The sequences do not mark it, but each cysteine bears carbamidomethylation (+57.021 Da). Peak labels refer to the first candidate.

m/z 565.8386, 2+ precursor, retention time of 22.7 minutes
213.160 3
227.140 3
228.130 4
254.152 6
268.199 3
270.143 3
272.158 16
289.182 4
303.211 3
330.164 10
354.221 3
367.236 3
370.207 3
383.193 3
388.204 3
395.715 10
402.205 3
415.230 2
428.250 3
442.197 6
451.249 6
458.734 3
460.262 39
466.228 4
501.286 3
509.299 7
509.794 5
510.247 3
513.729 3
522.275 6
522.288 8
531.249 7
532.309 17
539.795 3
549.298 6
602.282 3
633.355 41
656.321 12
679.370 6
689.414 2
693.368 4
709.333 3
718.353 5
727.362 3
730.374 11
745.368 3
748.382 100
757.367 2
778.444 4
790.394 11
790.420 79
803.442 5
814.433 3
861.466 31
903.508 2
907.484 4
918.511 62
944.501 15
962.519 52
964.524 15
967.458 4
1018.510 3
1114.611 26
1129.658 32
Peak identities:
| m/z | ion |
|---|---|
| 213.160 | b2 |
| 395.715 | y7++ |
| 451.249 | y8-NH3++ |
| 509.299 | y9++ |
| 693.368 | y6 |
| 790.420 | y7 |
| 918.511 | y8 |
Shortlist:
1. IVKPGQVFSR 90%
Formula: C52H87N15O13 | Monoisotopic mass: 1129.6608 Da | Mass error: +1.7 ppm | Share of listed intensity explained: 23% | Cleavages seen: 4 of 9 | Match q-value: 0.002 | From protein: Nucleoside-diphosphate-sugar epimerase (CCNA_01108, A0A0H3C7B7) | Position in protein: 174-183 | Organism: Caulobacter vibrioides | Residues whose order the peaks leave open: G5-R10
Apparently also in the isolation window: AVTLDTATAAAK (2+), giving y6 532.309, y7 633.355, y8 748.382, y9 861.466, y10 962.519

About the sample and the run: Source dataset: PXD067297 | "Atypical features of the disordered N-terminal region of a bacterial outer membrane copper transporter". The sample was sourced from Caulobacter vibrioides NA1000. Digestion protease: trypsin. MS instrument: timsTOF Pro.